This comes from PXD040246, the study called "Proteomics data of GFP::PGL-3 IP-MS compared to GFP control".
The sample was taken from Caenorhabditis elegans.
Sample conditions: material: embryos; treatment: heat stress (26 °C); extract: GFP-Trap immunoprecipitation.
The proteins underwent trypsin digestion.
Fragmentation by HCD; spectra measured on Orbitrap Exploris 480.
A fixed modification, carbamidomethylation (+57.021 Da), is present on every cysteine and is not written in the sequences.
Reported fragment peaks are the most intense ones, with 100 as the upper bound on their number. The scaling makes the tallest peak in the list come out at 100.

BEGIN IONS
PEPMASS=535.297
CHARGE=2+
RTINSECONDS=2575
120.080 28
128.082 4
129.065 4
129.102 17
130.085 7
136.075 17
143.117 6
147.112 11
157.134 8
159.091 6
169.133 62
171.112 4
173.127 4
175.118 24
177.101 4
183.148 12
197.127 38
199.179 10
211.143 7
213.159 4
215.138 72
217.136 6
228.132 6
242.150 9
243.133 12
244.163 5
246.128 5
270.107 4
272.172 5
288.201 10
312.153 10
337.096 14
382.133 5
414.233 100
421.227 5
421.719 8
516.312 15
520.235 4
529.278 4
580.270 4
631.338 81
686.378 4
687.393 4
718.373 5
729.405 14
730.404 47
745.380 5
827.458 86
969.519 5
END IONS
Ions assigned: y1 +R = 175.118, y2 +L = 288.201, y4 +EV = 516.312, y5 +D = 631.338, y6 +V = 730.404, y7 +P = 827.458, y7++ = 414.233, b2 +EL = 243.133, a2 = 215.138, PV-CO internal = 169.133, LP-CO internal = 183.148, PV internal = 197.127, LP internal = 211.143, VL internal = 213.159, PVD internal = 312.153
Rank 1: ELPVDEVLR
Assignment confidence: 0.99
Also possible: none
Cleavages seen: 6 of 8
Taxon: Caenorhabditis elegans
Stretches of unproven order: E1-L2, E6-V7